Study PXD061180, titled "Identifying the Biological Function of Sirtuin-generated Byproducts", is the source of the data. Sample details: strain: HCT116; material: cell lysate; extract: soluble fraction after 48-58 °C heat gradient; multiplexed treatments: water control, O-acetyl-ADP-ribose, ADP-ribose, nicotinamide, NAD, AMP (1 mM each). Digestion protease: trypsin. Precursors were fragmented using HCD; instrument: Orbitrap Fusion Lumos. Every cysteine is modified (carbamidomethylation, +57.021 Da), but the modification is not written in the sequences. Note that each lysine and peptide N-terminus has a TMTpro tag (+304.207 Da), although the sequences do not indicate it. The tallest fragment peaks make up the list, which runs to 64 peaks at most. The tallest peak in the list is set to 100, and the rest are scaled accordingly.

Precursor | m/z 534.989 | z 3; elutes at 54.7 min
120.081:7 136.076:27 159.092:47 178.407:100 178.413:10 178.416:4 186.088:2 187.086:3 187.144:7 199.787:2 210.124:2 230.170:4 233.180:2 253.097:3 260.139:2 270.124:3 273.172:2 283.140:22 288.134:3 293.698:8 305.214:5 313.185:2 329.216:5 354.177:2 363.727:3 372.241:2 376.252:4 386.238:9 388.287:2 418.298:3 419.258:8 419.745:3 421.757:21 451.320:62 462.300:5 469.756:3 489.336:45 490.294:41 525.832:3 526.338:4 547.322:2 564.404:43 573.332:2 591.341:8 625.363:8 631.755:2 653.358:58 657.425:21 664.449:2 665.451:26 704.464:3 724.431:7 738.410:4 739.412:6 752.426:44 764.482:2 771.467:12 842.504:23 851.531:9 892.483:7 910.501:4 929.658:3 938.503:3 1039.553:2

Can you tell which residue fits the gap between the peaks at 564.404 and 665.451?
The distance between the peaks is 101.047, which fits the residue mass of threonine (T), 101.048.

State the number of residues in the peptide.
It contains 8 residues.

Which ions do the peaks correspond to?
{"y1": 451.320, "y2": 564.404, "y3": 665.451, "y4": 851.531, "b1": 419.258, "b2": 490.294, "b3": 653.358, "b4": 752.426, "b5": 938.503, "b6": 1039.553, "a2": 462.300, "a3": 625.363, "a4": 724.431, "int. WT-CO": 260.139, "int. WT-H2O": 270.124, "int. WT": 288.134, "imm. Y": 136.076, "imm. W": 159.092, "whole tag": 305.214}

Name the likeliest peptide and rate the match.
NAYVWTLK
Reliability: 99%

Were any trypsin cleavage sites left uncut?
No missed cleavages.

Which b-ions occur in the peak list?
b1, b2, b3, b4, b5 and b6.